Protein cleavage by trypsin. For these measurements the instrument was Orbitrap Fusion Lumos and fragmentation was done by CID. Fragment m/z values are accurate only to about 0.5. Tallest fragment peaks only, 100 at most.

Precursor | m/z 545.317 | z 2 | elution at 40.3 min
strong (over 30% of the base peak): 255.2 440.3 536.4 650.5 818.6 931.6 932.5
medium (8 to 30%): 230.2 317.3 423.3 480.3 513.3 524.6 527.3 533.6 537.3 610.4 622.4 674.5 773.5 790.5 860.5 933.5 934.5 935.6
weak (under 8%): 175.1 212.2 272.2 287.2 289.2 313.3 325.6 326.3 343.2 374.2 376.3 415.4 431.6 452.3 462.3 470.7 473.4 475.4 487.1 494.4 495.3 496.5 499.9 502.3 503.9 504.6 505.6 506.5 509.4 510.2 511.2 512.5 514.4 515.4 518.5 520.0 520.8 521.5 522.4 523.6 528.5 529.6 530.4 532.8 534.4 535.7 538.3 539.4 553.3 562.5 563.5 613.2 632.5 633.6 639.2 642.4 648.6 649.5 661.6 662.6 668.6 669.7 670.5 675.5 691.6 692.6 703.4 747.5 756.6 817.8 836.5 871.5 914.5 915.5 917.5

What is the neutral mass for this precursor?
1088.619 Da, calculated as (m/z − 1.00728) × 2.

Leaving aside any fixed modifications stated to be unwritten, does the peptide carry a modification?
Yes, specifically a TMT 6/10/11-plex tag on the N-terminus.

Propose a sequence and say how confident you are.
{"[TMT6plex]-SYGIPAPR": "secure"}

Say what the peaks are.
175.1 y1, 272.2 y2, 440.3 y4, 553.3 y5, 610.4 y6, 773.5 y7, 317.3 b1, 480.3 b2, 537.3 b3, 650.5 b4, 747.5 b5, 818.6 b6, 915.5 b7, 255.2 y2-NH3, 423.3 y4-NH3, 462.3 b2-H2O, 632.5 b4-H2O, 289.2 a1, 452.3 a2, 509.4 a3, 622.4 a4, 790.5 a6, 536.4 precursor-H2O++, 538.3 b3 isotope

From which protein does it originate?
ATPase family gene 2 protein homolog A (AFG2A, Q8NB90), residues 381 to 388.